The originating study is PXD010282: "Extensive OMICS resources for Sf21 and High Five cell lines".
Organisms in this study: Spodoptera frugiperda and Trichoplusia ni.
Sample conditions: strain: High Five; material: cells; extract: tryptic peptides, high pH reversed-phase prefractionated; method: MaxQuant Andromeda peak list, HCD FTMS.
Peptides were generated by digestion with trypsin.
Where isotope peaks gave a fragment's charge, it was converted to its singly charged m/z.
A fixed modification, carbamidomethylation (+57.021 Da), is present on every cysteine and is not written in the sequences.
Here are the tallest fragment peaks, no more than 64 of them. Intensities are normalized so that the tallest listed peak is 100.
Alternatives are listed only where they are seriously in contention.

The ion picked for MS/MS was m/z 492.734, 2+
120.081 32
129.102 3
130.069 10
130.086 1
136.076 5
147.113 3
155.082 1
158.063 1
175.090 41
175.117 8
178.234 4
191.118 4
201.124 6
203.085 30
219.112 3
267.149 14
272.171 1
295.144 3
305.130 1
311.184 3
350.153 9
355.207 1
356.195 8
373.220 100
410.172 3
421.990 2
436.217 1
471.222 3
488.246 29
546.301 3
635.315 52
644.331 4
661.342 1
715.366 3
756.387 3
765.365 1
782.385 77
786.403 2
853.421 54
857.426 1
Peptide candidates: {"MAFFDPTR": "99%"}
Intensity explained: 88%
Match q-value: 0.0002
Observed mass: 983.453 Da
Residues the ladder does not order: P6-T7
Assigned peaks: imm. F = 120.081; a2 = 175.090; y1 = 175.117; internal AF-CO = 191.118; b2 = 203.085; internal AF = 219.112; internal FF-CO = 267.149; internal FF = 295.144; b3 = 350.153; y3-H2O = 355.207; y3-NH3 = 356.195; y3 = 373.220; internal FFD = 410.172; y4-NH3 = 471.222; y4 = 488.246; y5 = 635.315; y6 = 782.385; y7 = 853.421